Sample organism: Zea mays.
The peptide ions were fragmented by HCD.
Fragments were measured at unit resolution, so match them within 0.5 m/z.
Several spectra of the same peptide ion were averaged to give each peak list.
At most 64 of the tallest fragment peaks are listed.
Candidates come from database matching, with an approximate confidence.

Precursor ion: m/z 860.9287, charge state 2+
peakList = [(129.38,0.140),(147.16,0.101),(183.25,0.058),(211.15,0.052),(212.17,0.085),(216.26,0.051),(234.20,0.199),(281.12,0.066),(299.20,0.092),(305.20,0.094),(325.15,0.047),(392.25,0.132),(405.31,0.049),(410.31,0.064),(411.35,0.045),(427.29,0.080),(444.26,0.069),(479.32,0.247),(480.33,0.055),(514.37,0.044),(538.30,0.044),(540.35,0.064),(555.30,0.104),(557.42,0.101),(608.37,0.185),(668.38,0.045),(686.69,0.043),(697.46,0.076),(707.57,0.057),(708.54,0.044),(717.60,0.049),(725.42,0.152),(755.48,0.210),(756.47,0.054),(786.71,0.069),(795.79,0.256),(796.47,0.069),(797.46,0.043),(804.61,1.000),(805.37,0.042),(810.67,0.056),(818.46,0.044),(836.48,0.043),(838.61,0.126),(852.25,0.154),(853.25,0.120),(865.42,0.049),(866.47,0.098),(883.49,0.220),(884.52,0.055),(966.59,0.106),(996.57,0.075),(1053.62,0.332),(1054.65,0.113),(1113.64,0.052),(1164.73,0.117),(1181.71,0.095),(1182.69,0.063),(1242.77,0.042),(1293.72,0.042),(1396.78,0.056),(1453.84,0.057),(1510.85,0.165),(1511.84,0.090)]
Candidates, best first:
- LPGGSQQGIQFESSASK - 99%
Mods: none
Formula: C73H117N21O27
Calculated monoisotopic mass: 1719.8428 Da
Intensity explained: 70%
Interpreted peaks:
  147.16 y1
  234.20 y2
  305.20 y3
  392.25 y4
  479.32 y5
  608.37 y6
  755.48 y7
  883.49 y8
  996.57 y9
  1053.62 y10
  1181.71 y11
  1396.78 y13
  1453.84 y14
  1510.85 y15
  804.61 y16^2
  211.15 b2
  325.15 b4
  540.35 b6
  668.38 b7
  725.42 b8
  838.61 b9
  966.59 b10
  1113.64 b11
  1242.77 b12
  216.26 y2-H2O
  865.42 y8-H2O
  866.47 y8-NH3
  183.25 a2
  697.46 a8
  852.25 precursor-H2O^2
  480.33 y5 13C
  756.47 y7 13C
  884.52 y8 13C
  1054.65 y10 13C
  1182.69 y11 13C
  1511.84 y15 13C